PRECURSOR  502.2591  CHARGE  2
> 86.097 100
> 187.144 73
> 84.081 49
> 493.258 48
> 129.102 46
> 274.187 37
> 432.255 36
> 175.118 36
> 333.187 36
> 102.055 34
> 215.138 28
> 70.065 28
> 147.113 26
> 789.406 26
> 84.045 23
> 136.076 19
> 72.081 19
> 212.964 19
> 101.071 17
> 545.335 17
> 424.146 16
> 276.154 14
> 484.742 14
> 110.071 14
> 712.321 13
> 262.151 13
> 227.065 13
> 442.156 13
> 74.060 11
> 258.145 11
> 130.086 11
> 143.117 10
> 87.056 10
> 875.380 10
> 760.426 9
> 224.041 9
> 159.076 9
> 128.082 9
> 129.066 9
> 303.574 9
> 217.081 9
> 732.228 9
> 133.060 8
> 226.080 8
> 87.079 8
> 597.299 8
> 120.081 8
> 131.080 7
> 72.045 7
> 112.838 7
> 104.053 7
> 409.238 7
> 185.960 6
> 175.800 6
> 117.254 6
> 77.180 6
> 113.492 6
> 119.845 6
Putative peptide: QDNTLVASR
Assignment confidence: 90%
Mods: none; Formula: C40H70N14O16; Precursor error: -5.7 ppm; Matched intensity: 39%; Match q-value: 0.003; Observed mass: 1002.504 Da
Fragment assignments:
> 86.097 100 "imm L/I"
> 187.144 73 "?"
> 84.081 49 "?"
> 493.258 48 "prec-H2O++"
> 129.102 46 "?"
> 274.187 37 "?"
> 432.255 36 "y4"
> 175.118 36 "y1"
> 333.187 36 "y3"
> 102.055 34 "?"
> 215.138 28 "?"
> 70.065 28 "?"
> 147.113 26 "?"
> 789.406 26 "?"
> 84.045 23 "imm Q-NH3"
> 136.076 19 "?"
> 72.081 19 "imm V"
> 212.964 19 "?"
> 101.071 17 "a1"
> 545.335 17 "y5"
> 424.146 16 "?"
> 276.154 14 "?"
> 484.742 14 "?"
> 110.071 14 "?"
> 712.321 13 "?"
> 262.151 13 "y2"
> 227.065 13 "b2-NH3"
> 442.156 13 "b4-NH3"
> 74.060 11 "imm T"
> 258.145 11 "int. VAS"
> 130.086 11 "?"
> 143.117 10 "?"
> 87.056 10 "imm N"
> 875.380 10 "?"
> 760.426 9 "y7"
> 224.041 9 "?"
> 159.076 9 "?"
> 128.082 9 "?"
> 129.066 9 "?"
> 303.574 9 "?"
> 217.081 9 "?"
> 732.228 9 "?"
> 133.060 8 "?"
> 226.080 8 "b2-H2O"
> 87.079 8 "?"
> 597.299 8 "?"
> 120.081 8 "?"
> 131.080 7 "?"
> 72.045 7 "?"
> 112.838 7 "?"
> 104.053 7 "?"
> 409.238 7 "?"
> 185.960 6 "?"
> 175.800 6 "?"
> 117.254 6 "?"
> 77.180 6 "?"
> 113.492 6 "?"
> 119.845 6 "?"

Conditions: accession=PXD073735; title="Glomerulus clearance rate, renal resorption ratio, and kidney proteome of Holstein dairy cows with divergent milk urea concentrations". The sample was obtained from Bos taurus. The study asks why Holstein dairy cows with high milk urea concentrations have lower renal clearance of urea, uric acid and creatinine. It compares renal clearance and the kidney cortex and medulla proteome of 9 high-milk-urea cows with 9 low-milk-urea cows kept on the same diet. Recorded for this sample: strain: German Holstein; material: kidney cortex and medulla; medium: total mixed ration, 15% crude protein. Protein cleavage by trypsin. MS used: Q Exactive HF.